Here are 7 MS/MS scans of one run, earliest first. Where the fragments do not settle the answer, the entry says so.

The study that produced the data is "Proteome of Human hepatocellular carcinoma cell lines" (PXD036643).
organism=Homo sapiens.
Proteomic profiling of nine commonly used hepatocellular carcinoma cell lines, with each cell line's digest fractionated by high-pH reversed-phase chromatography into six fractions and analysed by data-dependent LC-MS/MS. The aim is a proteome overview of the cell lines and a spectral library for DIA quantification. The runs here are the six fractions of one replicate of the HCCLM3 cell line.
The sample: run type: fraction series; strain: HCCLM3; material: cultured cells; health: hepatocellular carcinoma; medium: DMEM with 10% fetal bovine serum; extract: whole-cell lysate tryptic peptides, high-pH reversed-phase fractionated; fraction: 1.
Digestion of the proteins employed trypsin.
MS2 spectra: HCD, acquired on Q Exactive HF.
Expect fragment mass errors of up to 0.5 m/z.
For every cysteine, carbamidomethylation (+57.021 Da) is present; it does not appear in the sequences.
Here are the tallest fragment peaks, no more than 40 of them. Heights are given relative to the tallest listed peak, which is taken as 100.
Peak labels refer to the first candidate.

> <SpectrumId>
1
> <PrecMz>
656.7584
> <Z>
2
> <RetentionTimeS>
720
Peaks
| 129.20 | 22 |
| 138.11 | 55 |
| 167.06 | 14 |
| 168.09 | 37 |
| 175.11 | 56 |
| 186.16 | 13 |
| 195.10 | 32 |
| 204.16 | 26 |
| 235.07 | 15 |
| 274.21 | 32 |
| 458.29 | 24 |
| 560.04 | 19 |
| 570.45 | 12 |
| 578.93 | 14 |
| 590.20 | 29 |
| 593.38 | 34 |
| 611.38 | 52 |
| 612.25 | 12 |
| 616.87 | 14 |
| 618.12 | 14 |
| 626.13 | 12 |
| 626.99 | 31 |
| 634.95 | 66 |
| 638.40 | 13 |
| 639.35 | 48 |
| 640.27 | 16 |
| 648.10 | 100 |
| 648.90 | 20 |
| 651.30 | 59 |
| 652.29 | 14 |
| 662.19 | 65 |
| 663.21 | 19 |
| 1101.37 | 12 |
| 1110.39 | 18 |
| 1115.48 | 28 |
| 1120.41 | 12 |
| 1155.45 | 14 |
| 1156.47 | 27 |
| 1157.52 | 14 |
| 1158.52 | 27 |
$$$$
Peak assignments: y1+ +R at 175.11, y5+ at 651.30, y9++ at 560.04, b2+ +HG at 195.10, b6+ at 662.19, y9-NH3+ at 1101.37, y10-NH3+ at 1158.52, b10-H2O+ at 1120.41, a2+ at 167.06, a10+ at 1110.39, parent-H2O++ at 648.10, y5+ isotope at 652.29, b6+ isotope at 663.21
Candidate peptides:
1) HGGICDCQTSR, carrying a sodium ion in place of a proton (+21.982 Da) at an undetermined site - 0.40
2) something unlisted - 0.60
Precursor neutral mass: 1311.502 Da

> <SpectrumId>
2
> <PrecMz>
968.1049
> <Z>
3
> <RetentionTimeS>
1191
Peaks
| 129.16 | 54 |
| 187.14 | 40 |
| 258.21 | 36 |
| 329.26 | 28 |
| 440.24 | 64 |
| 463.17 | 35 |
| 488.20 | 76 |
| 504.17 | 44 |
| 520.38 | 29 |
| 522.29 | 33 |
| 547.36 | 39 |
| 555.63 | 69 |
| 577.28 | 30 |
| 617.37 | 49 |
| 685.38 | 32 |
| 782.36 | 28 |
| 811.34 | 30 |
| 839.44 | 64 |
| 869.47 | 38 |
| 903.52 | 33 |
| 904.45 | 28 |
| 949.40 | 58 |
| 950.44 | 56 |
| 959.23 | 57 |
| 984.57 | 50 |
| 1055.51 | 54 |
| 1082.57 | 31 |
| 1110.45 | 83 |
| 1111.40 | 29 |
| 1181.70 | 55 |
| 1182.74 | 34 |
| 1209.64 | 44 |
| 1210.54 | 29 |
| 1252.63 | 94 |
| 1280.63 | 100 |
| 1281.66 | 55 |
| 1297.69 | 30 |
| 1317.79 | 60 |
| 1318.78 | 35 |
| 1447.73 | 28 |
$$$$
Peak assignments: none made
Candidate peptides: unidentified
Precursor neutral mass: 2901.293 Da

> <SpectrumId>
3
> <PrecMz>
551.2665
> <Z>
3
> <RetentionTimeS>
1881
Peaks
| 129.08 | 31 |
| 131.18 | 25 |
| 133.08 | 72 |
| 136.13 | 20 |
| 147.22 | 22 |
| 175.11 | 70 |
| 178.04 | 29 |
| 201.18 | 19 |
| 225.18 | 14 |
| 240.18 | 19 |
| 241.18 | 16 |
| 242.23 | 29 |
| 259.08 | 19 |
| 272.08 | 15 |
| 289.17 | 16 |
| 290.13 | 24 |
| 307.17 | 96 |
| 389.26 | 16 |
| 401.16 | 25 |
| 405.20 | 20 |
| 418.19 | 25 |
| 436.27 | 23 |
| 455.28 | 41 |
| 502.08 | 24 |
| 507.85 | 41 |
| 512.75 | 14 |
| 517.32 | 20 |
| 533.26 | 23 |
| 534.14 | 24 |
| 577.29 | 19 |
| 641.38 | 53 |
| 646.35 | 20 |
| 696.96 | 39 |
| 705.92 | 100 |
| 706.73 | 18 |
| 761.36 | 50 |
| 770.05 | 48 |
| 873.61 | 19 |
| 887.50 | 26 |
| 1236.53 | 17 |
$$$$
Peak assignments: y1+ +R at 175.11, y2+ +D at 290.13, y4+ +LN at 517.32, y4++ at 259.08, y5+ +E at 646.35, y7+ +LQ at 887.50, y8++ +D at 502.08, y9++ +E(+21.98) at 577.29, y10++ +K at 641.38, y11++ +E at 705.92, y12++ +Q at 770.05, b2+ +LQ at 242.23, y2-H2O+ at 272.08, y11-H2O++ at 696.96, b2-NH3+ at 225.18
Candidate peptides:
1) LQEKEDLQELNDR with a sodium ion in place of a proton (+21.982 Da) (unlocalised) - 0.90
Precursor neutral mass: 1650.778 Da

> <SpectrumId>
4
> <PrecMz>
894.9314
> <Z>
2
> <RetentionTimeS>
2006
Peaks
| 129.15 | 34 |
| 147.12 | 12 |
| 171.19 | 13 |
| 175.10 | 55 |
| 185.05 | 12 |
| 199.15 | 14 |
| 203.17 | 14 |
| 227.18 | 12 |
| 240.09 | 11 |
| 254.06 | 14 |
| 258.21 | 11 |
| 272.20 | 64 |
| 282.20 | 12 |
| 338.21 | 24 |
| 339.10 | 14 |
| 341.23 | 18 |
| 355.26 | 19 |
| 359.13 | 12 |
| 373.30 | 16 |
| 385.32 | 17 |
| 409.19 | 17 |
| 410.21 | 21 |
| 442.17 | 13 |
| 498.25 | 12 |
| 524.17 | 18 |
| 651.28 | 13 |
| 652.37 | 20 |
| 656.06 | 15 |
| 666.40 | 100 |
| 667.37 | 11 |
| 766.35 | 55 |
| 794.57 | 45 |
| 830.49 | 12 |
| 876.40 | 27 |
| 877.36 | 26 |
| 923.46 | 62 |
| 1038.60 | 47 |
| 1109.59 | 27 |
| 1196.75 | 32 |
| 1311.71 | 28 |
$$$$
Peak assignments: y2+ +PR at 272.20, y3+ +I at 385.32, y4+ +L at 498.25, y6+ +PA at 666.40, y7+ +K at 794.57, y8+ +E at 923.46, y9+ +N(+0.98) at 1038.60, y10+ +A at 1109.59, y11+ +S at 1196.75, y12+ +D at 1311.71, b2+ +DS at 203.17, b2-H2O+ at 185.05, b4-H2O+ at 359.13, y1+ or a2+ at 175.10, y6+ isotope at 667.37
Candidate peptides:
1) DSSSTDSAN(+0.98)EKPALIPR - 0.98
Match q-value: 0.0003
Precursor neutral mass: 1787.848 Da

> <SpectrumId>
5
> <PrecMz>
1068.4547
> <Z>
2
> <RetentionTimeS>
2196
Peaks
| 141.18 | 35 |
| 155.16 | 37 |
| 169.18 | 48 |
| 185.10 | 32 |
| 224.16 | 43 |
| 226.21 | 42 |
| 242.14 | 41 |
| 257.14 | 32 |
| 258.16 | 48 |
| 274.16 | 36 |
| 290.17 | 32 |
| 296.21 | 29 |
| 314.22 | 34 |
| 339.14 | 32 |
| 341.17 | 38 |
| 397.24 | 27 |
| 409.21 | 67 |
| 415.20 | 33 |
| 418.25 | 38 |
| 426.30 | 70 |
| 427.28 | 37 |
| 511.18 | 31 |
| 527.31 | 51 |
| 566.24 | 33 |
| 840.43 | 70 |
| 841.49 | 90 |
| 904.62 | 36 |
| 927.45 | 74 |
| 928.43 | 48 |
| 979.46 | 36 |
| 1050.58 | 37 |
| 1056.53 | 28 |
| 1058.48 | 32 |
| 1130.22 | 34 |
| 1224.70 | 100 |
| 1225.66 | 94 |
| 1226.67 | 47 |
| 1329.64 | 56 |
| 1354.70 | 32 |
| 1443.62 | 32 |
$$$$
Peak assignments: y12+ at 1329.64, b2+ +IC at 274.16, b12+ at 1443.62, y2-H2O+ at 257.14
Candidate peptides:
1) ICEQFEAETPTDSETTQK plus a sodium ion in place of a proton (+21.982 Da), site not determined - 0.40
2) something unlisted - 0.60
Precursor neutral mass: 2134.895 Da

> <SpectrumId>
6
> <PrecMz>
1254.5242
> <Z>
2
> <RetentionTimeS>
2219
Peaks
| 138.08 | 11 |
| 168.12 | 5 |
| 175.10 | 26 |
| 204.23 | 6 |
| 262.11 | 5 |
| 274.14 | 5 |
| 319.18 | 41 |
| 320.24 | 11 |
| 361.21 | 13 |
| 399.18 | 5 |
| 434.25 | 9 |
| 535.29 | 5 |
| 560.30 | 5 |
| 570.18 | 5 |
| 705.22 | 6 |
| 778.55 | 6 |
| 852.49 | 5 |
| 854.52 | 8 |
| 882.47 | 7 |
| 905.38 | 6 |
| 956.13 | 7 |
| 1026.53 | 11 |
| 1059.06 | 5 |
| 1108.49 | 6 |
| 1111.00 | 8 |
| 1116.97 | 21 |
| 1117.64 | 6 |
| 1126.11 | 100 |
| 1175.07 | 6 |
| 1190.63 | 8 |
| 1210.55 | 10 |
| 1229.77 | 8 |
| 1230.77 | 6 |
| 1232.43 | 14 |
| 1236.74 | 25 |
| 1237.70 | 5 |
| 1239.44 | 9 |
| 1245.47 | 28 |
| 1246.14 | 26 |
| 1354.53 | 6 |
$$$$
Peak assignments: y1+ +R at 175.10, y2+ +S at 262.11, y3+ +V at 361.21, y6+ +SQE at 705.22, y7+ +F at 852.49, y9+ +SS at 1026.53, y13+ at 1354.53, y22++ at 1126.11, b9+ at 882.47, y22-H2O++ at 1116.97, b6-NH3+ at 570.18, a9+ at 854.52, parent-H2O++ at 1245.47
Candidate peptides:
1) AADSQNSGEGNTGAAESSFSQEVSR with a sodium ion in place of a proton (+21.982 Da) (unlocalised) - 0.40
2) something unlisted - 0.60
Precursor neutral mass: 2507.034 Da

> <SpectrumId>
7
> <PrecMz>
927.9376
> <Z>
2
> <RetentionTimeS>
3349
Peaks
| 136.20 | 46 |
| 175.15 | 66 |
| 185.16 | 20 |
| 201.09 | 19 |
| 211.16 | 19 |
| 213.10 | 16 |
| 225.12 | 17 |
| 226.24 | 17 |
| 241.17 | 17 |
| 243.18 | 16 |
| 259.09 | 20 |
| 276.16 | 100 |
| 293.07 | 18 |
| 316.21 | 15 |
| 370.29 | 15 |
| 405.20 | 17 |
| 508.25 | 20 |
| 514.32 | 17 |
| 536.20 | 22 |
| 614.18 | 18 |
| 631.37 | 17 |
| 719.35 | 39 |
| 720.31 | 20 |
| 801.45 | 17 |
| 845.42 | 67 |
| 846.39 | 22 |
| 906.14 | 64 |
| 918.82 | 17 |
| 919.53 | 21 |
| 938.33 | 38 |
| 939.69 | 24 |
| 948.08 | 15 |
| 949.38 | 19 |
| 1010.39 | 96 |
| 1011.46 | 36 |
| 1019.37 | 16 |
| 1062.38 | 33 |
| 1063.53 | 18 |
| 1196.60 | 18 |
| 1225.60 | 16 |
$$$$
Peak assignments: y1+ +R at 175.15, y2+ +T at 276.16, y3+ +E at 405.20, y5+ +PE at 631.37, y7+ +LT at 845.42, b5+ at 536.20, b9+ at 1010.39, y2-NH3+ at 259.09, y5-NH3+ at 614.18, a5+ at 508.25, a11+ at 1196.60, parent-H2O++ at 918.82, Y immonium at 136.20, y7+ isotope at 846.39, b9+ isotope at 1011.46
Candidate peptides:
1) AALEEVYPDLTPEETR with a sodium ion in place of a proton (+21.982 Da) (unlocalised) - 0.40
2) something unlisted - 0.60
Precursor neutral mass: 1853.861 Da